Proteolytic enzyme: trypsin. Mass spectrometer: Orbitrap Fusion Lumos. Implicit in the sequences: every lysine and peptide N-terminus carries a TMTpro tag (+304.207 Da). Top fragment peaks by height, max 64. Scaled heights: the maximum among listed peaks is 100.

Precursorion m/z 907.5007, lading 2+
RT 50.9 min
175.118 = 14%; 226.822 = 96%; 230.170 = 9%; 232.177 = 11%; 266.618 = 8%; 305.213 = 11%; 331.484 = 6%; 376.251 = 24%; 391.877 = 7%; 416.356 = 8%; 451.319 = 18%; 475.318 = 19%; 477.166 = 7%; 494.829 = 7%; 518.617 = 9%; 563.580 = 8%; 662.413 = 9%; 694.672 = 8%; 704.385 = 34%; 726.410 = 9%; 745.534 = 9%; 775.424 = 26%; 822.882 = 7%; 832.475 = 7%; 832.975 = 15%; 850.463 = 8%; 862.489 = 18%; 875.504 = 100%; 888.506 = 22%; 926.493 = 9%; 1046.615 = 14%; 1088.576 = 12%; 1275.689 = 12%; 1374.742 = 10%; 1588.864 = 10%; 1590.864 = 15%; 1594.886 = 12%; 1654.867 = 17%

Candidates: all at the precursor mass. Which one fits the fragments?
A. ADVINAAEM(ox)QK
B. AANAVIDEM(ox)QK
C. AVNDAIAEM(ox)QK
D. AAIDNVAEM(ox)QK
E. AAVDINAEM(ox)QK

C = AVNDAIAEM(ox)QK. Match counts for b and y ions: 6 for A, 4 for B, 9 for C, 6 for D and 6 for E.

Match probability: 99%
What each peak is: tag ion = 305.21; b1 = 376.25; y1 = 451.32; b2 = 475.32; y3-CH4SO = 662.41; b4 = 704.39; y3 = 726.41; b5 = 775.42; y5-CH4SO = 862.49; p-CH4SO^2 = 875.50; b6 = 888.51; y5 = 926.49; y7-CH4SO = 1046.62; b8 = 1088.58; y9-CH4SO = 1275.69; y10-CH4SO = 1374.74